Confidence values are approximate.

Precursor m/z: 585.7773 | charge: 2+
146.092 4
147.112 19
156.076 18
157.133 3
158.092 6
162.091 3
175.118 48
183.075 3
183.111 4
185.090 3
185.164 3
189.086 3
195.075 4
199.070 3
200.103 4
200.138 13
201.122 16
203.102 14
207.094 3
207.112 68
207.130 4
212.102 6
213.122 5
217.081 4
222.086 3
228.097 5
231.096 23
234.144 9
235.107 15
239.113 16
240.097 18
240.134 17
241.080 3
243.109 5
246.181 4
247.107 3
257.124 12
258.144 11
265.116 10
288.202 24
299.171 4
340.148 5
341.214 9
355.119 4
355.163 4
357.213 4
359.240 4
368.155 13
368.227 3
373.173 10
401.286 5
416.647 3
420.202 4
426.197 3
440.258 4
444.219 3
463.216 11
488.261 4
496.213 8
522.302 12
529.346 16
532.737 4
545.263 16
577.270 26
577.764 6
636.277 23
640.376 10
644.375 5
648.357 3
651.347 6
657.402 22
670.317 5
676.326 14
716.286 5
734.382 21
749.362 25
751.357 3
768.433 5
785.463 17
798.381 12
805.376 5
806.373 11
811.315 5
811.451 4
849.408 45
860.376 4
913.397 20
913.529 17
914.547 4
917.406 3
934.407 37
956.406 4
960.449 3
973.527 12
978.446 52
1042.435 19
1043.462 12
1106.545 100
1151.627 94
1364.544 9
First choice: KEDM(ox)EYALR (0.99)
Modifications: oxidation on M4 | Explained intensity: 27% | Cleavages seen: 8 of 8 | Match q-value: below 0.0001 | Protein: Serine/arginine-rich splicing factor 9 (SRSF9, Q13242) | Protein positions: 155-163 | Taxon: Homo sapiens | Measured neutral mass: 1169.540 Da | Stretches of unproven order: none
Peak identities:
mz,ion
175.118,y1
288.202,y2
359.240,y3
522.302,y4
651.347,y5
798.381,y6
913.397,y7
1042.435,y8
258.144,b2
373.173,b3
158.092,y1-NH3
734.382,y6-CH4SO
849.408,y7-CH4SO
978.446,y8-CH4SO
240.134,b2-H2O
355.163,b3-H2O
577.270,prec-NH3++

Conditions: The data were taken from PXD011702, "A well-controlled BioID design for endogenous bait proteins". Organism(s): Homo sapiens. Recorded for this sample: strain: HCT116; material: cells; treatment: doxorubicin and biotin; dose: doxorubicin 1 µM; biotin 50 µM; time: 24 h; medium: McCoy's 5A with dialyzed FBS; extract: streptavidin enrichment of biotinylated proteins. Peptides were generated by digestion with trypsin. The data come from Q Exactive. Multiply charged fragments may be listed at their singly charged m/z, since the data were charge-deconvoluted.